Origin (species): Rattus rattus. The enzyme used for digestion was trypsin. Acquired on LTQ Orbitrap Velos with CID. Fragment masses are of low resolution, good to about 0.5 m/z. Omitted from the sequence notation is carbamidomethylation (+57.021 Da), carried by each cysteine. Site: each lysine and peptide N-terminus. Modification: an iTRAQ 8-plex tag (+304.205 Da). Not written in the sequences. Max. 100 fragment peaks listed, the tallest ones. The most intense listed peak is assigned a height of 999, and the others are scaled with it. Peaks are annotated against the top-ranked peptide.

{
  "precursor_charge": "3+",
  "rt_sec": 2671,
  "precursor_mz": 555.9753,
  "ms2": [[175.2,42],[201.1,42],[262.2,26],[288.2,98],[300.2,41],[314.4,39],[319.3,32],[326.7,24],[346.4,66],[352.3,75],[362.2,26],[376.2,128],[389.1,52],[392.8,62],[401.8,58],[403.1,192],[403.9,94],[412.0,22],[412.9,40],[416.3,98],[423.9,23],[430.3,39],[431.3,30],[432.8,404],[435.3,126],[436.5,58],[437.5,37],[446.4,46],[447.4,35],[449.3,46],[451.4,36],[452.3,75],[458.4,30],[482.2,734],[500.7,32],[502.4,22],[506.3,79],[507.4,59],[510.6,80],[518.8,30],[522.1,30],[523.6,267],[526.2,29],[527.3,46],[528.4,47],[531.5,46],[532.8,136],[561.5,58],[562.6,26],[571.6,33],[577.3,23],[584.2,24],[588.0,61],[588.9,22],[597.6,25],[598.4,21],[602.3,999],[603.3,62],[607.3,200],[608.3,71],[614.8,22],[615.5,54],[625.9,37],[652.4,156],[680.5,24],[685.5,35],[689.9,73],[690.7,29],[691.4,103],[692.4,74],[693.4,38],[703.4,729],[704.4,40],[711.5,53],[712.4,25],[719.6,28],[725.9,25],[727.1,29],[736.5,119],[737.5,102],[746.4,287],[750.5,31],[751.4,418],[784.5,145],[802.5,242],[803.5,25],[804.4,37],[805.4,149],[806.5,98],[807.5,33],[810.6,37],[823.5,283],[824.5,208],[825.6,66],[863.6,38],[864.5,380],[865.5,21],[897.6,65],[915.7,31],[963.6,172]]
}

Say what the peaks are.
  602.3 y5+
  482.2 b6++
  703.4 y6+
  751.4 b4+
  432.8 b5++
  864.5 b5+
  746.4 b11++
  802.5 y7+
  963.6 b6+
  652.4 b3+
  532.8 b7++
  416.3 y3+
  288.2 y2+
  452.3 b1+
  352.3 y6++
  603.3 y5+ iso1
  401.8 y7++
  175.2 y1+
  704.4 y6+ iso1
  458.4 y8++
  803.5 y7+ iso1
  865.5 b5+ iso1

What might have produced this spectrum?
1. M(+15.99)AEVLVTGEQLR: 99%

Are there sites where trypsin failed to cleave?
Missed sites: 0.